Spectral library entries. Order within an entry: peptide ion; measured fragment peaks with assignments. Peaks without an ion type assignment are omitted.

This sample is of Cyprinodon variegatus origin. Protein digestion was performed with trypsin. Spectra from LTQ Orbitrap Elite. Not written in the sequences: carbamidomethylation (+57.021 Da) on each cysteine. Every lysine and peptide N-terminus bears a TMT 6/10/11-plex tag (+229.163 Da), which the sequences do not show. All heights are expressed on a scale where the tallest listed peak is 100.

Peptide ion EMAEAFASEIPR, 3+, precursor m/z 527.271
102.05	12	imm E
120.08	88	imm F
158.09	5	y1-NH3
175.12	9	y1
230.17	18	intact tag
255.15	31	y2-NH3
272.17	31	y2
331.22	8	a1
359.21	25	b1
385.26	16	y3
490.25	36	b2
514.30	11	y4
533.30	12	a3
561.29	44	b3
583.32	5	y5-H2O
601.33	53	y5
662.34	24	a4
672.37	40	y6
690.33	100	b4
733.38	11	a5
761.37	61	b5
819.43	10	y7
Probability correct: 99%